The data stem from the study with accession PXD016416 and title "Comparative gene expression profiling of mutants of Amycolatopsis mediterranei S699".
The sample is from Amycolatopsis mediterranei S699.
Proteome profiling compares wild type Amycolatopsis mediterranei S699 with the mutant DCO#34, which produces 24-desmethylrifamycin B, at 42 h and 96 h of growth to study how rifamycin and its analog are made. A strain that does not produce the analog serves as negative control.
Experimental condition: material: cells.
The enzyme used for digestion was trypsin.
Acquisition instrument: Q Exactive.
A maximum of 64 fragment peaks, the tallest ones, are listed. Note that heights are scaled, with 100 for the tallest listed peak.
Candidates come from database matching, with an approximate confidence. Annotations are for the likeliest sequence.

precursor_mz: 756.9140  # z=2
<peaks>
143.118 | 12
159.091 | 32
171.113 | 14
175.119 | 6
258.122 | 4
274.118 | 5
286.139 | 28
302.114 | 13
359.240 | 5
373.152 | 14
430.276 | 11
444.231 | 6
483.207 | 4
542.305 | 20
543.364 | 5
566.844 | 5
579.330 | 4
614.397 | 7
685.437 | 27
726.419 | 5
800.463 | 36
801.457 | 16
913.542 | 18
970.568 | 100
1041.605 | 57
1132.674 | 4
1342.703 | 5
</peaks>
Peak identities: {"y1 +R": 175.119, "y3 +LA": 359.240, "y4 +A": 430.276, "y5 +I": 543.364, "y6 +A": 614.397, "y7 +A": 685.437, "y8 +D": 800.463, "y9 +L": 913.542, "y10 +G": 970.568, "y11 +A": 1041.605, "y13 +DW": 1342.703, "b2 +VA": 171.113, "b3 +D": 286.139, "a2": 143.118, "internal WA": 258.122, "internal DW-CO": 274.118, "internal DW": 302.114, "internal ADW": 373.152, "imm(W)": 159.091}
Ranked matches:
* VADWAGLDAAIALAR [99%]
Monoisotopic mass: 1511.8096 Da; Mass error: +2.5 ppm; Share of listed intensity explained: 87%; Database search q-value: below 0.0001; Protein match: D-alanine--D-alanine ligase (ddl, A0A9R0U743); Residues: 199-213; Observed mass: 1511.813 Da